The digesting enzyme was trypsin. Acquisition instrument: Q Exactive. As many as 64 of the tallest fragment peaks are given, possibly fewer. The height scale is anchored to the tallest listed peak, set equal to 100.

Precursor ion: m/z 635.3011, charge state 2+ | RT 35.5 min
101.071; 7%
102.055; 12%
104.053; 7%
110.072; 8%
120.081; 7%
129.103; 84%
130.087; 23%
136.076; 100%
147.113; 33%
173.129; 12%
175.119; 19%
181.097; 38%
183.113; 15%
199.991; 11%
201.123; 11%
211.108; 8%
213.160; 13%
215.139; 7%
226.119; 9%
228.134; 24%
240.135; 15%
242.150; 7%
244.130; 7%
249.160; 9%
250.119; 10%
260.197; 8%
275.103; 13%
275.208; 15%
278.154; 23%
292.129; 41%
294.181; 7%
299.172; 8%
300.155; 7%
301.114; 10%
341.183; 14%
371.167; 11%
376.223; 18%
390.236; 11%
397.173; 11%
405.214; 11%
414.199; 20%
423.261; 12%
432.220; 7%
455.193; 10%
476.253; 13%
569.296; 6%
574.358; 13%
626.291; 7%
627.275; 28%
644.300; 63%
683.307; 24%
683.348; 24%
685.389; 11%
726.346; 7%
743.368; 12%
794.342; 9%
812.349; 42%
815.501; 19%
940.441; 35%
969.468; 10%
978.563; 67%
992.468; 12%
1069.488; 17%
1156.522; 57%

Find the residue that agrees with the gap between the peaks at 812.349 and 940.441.
The distance between the peaks is 128.092, which fits the residue mass of lysine (K), 128.095.

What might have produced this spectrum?
1. ISEKEFEEMK | probable, 90%

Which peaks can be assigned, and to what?
imm. E: 102.055
imm. M: 104.053
imm. F: 120.081
y1-H2O: 129.103
y1-NH3: 130.087
y1: 147.113
a2: 173.129
b2-H2O: 183.113
b2: 201.123
y2: 278.154
internal KEF: 405.214
b5-H2O: 569.296
y5: 683.307
y6-H2O: 794.342
y6: 812.349
y7: 940.441
y8: 1069.488
y9: 1156.522

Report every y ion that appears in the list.
y1, y2, y5, y6, y7, y8 and y9.

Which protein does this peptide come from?
DUF1858 domain-containing protein (FUT82_08660, A0A0B7GPE6, Treponema phagedenis), residues 219 to 228.

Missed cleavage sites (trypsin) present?
Uncut after K4; total 1.

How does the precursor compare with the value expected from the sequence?
The error is -6.5 ppm, given a calculated m/z of 635.3052.